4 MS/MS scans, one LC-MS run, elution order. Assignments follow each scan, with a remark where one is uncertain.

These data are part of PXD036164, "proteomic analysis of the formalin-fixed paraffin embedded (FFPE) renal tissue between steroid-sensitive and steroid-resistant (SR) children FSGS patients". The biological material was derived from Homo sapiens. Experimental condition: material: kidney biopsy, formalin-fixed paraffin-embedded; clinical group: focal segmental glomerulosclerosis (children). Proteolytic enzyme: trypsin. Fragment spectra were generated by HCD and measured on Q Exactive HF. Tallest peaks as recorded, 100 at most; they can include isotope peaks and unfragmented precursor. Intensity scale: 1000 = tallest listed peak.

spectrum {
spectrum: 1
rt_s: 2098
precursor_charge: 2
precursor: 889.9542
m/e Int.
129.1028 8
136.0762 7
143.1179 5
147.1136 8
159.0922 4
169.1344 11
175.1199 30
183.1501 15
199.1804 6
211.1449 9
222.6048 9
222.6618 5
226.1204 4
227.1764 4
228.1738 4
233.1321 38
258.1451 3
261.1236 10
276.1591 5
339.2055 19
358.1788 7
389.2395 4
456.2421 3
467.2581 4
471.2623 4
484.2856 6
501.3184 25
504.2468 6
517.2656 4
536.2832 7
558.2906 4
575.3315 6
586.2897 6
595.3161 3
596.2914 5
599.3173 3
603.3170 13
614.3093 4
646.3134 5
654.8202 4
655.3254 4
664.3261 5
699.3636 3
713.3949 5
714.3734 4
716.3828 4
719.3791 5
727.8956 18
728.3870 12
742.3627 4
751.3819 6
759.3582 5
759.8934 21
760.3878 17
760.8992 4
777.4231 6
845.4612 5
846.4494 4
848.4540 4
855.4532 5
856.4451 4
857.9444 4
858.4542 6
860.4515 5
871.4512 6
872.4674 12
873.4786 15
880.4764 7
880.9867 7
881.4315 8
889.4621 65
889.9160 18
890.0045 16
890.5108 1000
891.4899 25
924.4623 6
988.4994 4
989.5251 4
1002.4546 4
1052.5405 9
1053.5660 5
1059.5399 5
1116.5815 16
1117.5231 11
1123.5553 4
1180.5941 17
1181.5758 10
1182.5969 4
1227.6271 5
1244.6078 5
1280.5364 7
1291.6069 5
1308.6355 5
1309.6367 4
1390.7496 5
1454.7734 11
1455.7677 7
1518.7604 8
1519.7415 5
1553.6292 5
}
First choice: M[+15.9949]LPLQGAQMLQM[+31.9898]LEK - 60%; or M[+15.9949]LPLQGAQM[+31.9898]LQMLEK - 30%
These differ only in where the modification sits.
Species: Homo sapiens
Measured neutral mass: 1777.894 Da
Annotated peaks (first sequence):
147.1136,y1+ +K
276.1591,y2+ +E
389.2395,y3+ +L
924.4623,y7+
1123.5553,y9+ +AQ
1180.5941,y10+ +G
1308.6355,y11+ +Q
654.8202,y11++
1518.7604,y13+ +PL
759.8934,y13++
261.1236,b2+ +M[+15.9949]L
358.1788,b3+ +P
471.2623,b4+ +L
599.3173,b5+ +Q
855.4532,b8+ +GAQ
1227.6271,b11+ +MLQ
129.1028,y1-H2O+
258.1451,y2-H2O+
1291.6069,y11-NH3+
646.3134,y11-NH3++
751.3819,y13-NH3++
233.1321,a2+
857.9444,precursor-CH4SO++
881.4315,precursor-NH3++
339.2055,internal-PLQ
655.3254,y11++ M+1
1309.6367,y11+ M+1

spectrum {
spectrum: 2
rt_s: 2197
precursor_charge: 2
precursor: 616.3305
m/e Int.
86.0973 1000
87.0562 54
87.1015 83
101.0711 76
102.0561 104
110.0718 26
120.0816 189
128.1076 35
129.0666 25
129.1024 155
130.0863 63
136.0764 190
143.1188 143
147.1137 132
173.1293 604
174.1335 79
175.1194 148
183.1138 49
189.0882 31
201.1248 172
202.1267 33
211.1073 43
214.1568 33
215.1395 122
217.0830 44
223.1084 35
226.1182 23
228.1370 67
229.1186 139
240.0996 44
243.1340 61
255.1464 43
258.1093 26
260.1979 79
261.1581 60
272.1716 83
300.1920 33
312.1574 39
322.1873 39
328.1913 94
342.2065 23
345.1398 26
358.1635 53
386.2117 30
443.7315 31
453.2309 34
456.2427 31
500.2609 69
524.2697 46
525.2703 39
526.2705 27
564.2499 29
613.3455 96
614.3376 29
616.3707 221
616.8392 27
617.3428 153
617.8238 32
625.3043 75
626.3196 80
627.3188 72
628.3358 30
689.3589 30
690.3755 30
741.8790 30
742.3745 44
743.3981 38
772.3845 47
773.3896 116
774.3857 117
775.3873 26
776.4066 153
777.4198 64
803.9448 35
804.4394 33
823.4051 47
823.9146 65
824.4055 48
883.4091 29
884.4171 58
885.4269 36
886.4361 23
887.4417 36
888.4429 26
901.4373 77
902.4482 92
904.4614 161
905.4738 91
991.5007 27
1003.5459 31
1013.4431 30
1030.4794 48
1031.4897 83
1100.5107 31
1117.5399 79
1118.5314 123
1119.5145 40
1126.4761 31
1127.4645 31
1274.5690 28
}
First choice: [+27.9949]-TVVQYLNNPR - 85%
Modifications: formylation on the N-terminus
Precursor error: +8.7 ppm
Cleavages seen: 8 of 9
Species: Homo sapiens
Measured neutral mass: 1230.646 Da
Annotated peaks:
175.1194,y1+ +R
272.1716,y2+ +P
386.2117,y3+ +N
500.2609,y4+ +N
613.3455,y5+ +L
776.4066,y6+ +Y
904.4614,y7+ +Q
1003.5459,y8+ +V
229.1186,b2+ +[+27.9949]-TV
328.1913,b3+ +V
456.2427,b4+ +Q
255.1464,y2-NH3+
887.4417,y7-NH3+
211.1073,b2-H2O+
102.0561,a1+
201.1248,a2+
300.1920,a3+
86.0973,immonium L/I
87.0562,immonium N
101.0711,immonium Q
136.0764,immonium Y
87.1015,immonium L/I M+1
202.1267,a2+ M+1
888.4429,y7-NH3+ M+1

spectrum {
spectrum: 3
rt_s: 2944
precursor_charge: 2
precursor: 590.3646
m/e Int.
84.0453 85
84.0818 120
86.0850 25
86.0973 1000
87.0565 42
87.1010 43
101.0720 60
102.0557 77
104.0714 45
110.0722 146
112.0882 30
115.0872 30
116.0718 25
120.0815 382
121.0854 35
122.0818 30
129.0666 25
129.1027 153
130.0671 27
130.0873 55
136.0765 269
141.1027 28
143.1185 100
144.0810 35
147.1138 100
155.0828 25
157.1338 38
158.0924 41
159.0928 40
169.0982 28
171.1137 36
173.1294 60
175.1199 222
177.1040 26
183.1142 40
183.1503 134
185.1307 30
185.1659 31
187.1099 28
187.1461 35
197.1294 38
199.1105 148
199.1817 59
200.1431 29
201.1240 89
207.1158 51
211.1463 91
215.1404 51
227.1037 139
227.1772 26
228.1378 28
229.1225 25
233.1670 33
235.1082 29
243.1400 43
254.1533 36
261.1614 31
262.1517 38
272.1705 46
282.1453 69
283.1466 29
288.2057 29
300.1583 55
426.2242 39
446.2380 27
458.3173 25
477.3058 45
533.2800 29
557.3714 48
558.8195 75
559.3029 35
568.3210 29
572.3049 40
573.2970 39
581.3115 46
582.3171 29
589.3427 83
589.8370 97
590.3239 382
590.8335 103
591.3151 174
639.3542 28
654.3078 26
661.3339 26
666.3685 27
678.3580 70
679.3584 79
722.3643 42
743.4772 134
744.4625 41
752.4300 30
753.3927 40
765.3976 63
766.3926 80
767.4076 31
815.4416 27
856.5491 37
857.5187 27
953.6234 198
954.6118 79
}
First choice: PEPLSVVLLGR - 98%
Modifications: none
Precursor error: +10.5 ppm
Cleavages seen: 6 of 10
Species: Homo sapiens
Measured neutral mass: 1178.715 Da
Annotated peaks:
175.1199,y1+ +R
458.3173,y4+ +LLG
557.3714,y5+ +V
743.4772,y7+ +SV
856.5491,y8+ +L
953.6234,y9+ +P
477.3058,y9++
227.1037,b2+ +PE
158.0924,y1-NH3+
199.1105,a2+
84.0453,immonium E-H2O
86.0973,immonium L/I
102.0557,immonium E
112.0882,immonium R-NH3
87.1010,immonium L/I M+1

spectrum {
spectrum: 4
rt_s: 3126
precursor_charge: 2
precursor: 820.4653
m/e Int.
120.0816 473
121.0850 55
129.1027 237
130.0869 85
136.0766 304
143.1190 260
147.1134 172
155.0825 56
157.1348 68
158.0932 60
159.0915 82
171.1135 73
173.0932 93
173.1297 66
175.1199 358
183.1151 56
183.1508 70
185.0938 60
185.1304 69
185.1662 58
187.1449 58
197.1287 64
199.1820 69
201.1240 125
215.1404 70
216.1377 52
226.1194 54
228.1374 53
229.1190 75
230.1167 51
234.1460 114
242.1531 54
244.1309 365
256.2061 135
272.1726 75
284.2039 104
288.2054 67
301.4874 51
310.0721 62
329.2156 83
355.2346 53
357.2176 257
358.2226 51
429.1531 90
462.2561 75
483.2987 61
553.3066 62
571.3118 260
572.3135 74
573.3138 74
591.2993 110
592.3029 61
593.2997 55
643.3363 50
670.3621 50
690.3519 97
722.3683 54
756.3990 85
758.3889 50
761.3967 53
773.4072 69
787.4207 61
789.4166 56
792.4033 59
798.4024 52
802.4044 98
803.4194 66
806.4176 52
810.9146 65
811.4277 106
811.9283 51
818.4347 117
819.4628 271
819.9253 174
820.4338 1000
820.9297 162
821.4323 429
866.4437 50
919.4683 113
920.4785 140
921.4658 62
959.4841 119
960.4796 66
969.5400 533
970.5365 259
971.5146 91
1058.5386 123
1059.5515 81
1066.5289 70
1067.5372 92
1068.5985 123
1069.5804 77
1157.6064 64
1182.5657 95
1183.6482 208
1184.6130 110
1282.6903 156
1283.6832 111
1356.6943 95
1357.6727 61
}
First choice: [+57.0215]-ILAQVVGDVDTSLPR - 90%
Modifications: carbamidomethylation on the N-terminus
Precursor error: +13.4 ppm
Cleavages seen: 9 of 14
Species: Homo sapiens
Measured neutral mass: 1638.916 Da
Annotated peaks:
175.1199,y1+ +R
272.1726,y2+ +P
787.4207,y7+
959.4841,y9+ +GD
1058.5386,y10+ +V
1157.6064,y11+ +V
643.3363,y12++ +Q
1356.6943,y13+ +A
171.1135,b1+ +[+57.0215]-I
355.2346,b3+ +LA
483.2987,b4+ +Q
158.0932,y1-NH3+
670.3621,y6-H2O+
143.1190,a1+
256.2061,a2+
960.4796,y9+ M+1